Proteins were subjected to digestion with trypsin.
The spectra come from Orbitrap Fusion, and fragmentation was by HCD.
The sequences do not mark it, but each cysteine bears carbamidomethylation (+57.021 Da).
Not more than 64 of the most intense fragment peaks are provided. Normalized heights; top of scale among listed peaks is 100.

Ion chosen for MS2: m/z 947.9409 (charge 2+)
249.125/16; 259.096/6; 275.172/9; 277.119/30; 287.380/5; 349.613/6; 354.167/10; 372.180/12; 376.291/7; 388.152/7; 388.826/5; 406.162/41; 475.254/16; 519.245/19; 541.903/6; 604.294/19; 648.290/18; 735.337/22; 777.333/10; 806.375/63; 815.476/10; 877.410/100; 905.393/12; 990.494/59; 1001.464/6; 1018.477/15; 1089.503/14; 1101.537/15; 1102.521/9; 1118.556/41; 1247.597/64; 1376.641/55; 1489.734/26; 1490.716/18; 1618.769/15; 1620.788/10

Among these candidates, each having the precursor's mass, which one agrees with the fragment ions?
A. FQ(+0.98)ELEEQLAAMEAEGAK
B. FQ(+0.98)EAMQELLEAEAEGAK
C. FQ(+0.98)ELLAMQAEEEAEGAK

A fits best.

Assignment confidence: probable
Annotated peaks:
y3 275.172
y5 475.254
y6 604.294
y7 735.337
y8 806.375
y9 877.410
y10 990.494
y11 1118.556
y12 1247.597
y13 1376.641
y14 1489.734
y15 1618.769
b2 277.119
b3 406.162
b4 519.245
b5 648.290
b6 777.333
b7 905.393
b8 1018.477
y11-NH3 1101.537
b3-H2O 388.152
a2 249.125
Q(+0.98)E internal 259.096
Q(+0.98)EL-H2O internal 354.167
Q(+0.98)EL internal 372.180